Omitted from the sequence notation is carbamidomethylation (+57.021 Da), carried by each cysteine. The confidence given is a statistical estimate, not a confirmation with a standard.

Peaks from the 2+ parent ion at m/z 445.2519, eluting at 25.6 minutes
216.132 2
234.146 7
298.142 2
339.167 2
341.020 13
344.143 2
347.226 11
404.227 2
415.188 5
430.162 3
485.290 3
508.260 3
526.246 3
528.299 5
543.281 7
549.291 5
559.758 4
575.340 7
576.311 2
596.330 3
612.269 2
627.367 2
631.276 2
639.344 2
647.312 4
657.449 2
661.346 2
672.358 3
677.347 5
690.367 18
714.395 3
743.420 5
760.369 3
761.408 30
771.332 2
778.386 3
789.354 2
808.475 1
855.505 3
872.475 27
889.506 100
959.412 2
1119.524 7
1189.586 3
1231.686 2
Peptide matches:
1. KADIDLSK 99%
Mods: none | Theoretical neutral mass: 888.4916 Da | Precursor mass error: -2.7 ppm | Intensity explained: 59% | Bonds covered: 5 of 7 | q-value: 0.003 | Source protein: Small ribosomal subunit protein uS13 (rps18.L, Q6NTT2) | Position in protein: 47-54 | Protein's organism: Xenopus laevis | Residues the ladder does not order: I4-D5, S7-K8
Matched peaks: 234.15 y(2) | 347.23 y(3) | 575.34 y(5) | 690.37 y(6) | 761.41 y(7) | 543.28 b(5) | 216.13 y(2)-18 | 672.36 y(6)-18 | 298.14 b(3)-17 | 526.25 b(5)-17 | 639.34 b(6)-17 | 889.51 precursor

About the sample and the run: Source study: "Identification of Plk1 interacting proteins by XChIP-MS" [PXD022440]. Sample from Xenopus laevis. Conditions of this sample: material: chromatin immunoprecipitate from sperm nuclei replicated in egg extract; extract: formaldehyde cross-linked chromatin immunoprecipitation, in-gel tryptic digest. The proteins underwent trypsin digestion. MS used: TripleTOF 4600.